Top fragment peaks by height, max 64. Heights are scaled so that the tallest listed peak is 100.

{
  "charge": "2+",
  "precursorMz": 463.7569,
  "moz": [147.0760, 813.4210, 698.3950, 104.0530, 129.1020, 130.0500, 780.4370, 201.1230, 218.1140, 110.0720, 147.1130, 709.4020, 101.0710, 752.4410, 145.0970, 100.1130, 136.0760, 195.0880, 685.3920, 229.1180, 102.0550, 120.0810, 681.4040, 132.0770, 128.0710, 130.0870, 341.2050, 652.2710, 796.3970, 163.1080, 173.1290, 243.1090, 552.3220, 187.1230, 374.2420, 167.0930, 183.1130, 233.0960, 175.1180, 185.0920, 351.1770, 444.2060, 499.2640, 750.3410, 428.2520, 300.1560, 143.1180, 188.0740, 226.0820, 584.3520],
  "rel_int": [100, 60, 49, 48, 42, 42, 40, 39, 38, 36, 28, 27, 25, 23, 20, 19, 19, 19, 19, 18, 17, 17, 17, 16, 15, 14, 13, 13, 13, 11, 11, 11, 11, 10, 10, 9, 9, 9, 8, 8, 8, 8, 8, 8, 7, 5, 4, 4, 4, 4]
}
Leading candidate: LDNRPLAQ (0.99)
Calculated monoisotopic mass: 925.4981 Da
Mass error: +1.2 ppm
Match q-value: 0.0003
Measured neutral mass: 925.499 Da
Peptide ends: one end was not made by the enzyme
Residues whose order the peaks leave open: P5-L6
Annotation: {"147.08": "y1", "218.11": "y2", "428.25": "y4", "584.35": "y5", "698.40": "y6", "813.42": "y7", "229.12": "b2", "499.26": "b4", "709.40": "b6", "780.44": "b7", "130.05": "y1-NH3", "796.40": "y7-NH3", "201.12": "a2", "681.40": "a6", "752.44": "a7", "101.07": "immonium Q"}

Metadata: The protease used was trypsin. The instrument in this experiment was Q Exactive.